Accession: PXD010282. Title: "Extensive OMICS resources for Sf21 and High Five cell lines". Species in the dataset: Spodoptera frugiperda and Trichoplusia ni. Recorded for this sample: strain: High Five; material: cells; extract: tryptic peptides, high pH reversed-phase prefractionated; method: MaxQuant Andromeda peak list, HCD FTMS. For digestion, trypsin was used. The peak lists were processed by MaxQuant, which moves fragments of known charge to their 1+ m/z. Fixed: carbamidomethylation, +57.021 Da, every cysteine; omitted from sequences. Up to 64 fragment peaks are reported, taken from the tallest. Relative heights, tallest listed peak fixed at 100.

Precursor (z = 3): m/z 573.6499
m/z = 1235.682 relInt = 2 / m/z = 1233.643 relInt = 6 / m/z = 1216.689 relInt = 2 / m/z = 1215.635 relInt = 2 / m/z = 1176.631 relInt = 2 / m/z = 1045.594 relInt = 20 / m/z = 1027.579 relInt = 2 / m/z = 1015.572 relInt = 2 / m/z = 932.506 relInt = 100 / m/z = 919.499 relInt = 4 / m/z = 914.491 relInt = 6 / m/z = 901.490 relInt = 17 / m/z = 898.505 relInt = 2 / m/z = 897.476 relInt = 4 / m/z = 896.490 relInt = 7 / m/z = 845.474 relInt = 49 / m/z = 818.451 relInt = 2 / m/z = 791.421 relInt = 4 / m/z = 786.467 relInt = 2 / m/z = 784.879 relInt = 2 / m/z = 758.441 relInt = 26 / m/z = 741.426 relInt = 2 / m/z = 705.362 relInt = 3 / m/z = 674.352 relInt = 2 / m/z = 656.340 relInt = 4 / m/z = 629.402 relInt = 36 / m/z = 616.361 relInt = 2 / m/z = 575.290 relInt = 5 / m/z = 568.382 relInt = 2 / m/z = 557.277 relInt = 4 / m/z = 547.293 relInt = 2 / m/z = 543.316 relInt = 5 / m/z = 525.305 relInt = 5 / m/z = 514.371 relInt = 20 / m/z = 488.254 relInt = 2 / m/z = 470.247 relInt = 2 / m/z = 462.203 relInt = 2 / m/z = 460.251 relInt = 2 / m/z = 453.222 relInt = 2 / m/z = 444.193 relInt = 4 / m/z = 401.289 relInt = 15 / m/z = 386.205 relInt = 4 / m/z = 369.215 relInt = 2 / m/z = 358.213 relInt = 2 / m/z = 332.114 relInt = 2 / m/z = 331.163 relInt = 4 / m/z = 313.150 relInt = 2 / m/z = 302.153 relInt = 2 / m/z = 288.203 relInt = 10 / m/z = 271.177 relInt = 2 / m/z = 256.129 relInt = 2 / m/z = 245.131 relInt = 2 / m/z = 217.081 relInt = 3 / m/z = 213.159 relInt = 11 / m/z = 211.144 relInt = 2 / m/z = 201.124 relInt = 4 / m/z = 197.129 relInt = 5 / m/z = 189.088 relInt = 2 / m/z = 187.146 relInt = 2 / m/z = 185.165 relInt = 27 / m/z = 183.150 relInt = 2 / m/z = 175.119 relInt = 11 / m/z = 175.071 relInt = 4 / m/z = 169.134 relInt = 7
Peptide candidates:
1) IVSSVGMLSSEDLLLR (99%)
Monoisotopic mass: 1717.9284 Da | Matched intensity: 77% | From protein: Cystathionine beta-synthase (LOC113504890, A0A7E5WSQ6) | Location: 481-496 | Protein's organism: Trichoplusia ni | Residues the ladder does not order: I1-V2, S3-V5
Peak assignments: 175.07 [int SS], 175.12 [y(1)+], 185.17 [a(2)+], 189.09 [int SE-CO], 201.12 [int LS], 213.16 [b(2)+], 217.08 [int SE], 245.13 [int ML], 271.18 [y(2)-NH3+], 288.20 [y(2)+], 302.15 [int GML], 331.16 [int SSVG], 369.22 [b(4)-H2O+], 401.29 [y(3)+], 514.37 [y(4)+], 525.31 [b(6)-H2O+], 543.32 [b(6)+], 629.40 [y(5)+], 656.34 [b(7)-H2O+], 674.35 [b(7)+], 758.44 [y(6)+], 845.47 [y(7)+], 914.49 [y(8)-H2O+], 932.51 [y(8)+], 1027.58 [y(9)-H2O+], 1045.59 [y(9)+], 1176.63 [y(10)+], 1215.64 [y(11)-H2O+], 1233.64 [y(11)+]